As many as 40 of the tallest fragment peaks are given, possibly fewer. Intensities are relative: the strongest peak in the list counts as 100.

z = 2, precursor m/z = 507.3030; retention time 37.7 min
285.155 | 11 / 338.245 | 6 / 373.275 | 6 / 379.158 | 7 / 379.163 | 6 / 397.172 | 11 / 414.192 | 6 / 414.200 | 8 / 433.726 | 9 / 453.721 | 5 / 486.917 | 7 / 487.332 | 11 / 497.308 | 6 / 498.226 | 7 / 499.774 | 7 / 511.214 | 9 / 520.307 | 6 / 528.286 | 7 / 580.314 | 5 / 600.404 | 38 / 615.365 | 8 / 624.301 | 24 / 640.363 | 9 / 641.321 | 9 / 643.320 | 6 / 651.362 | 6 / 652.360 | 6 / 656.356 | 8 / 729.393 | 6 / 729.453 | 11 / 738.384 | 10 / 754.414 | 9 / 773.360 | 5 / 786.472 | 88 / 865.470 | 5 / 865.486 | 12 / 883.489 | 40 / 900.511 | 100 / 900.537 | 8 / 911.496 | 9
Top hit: INGEINLIK
ID confidence: near certain
Molecular formula: C45H80N12O14
Calculated monoisotopic mass: 1012.5917 Da
Explained intensity: 65%
Cleavages seen: 7 of 8
Source protein: Transcription regulator TrmB N-terminal domain-containing protein (NEF87_001274, A0ABY6HQY6)
Protein positions: 727-735
Precursor neutral mass: 1012.591 Da
Assignments:
| m/z | ion |
|---|---|
| 285.16 | b3+ |
| 373.28 | y3+ |
| 397.17 | b4-NH3+ |
| 414.20 | b4+ |
| 487.33 | y4+ |
| 600.40 | y5+ |
| 624.30 | b6-NH3+ |
| 641.32 | b6+ |
| 729.45 | y6+ |
| 754.41 | b7+ |
| 786.47 | y7+ |
| 883.49 | y8-NH3+ |
| 900.51 | y8+ |

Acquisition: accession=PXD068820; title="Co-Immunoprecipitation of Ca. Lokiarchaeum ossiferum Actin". Taxonomy: Candidatus Lokiarchaeum ossiferum. The protease used was trypsin. Source instrument: timsTOF HT.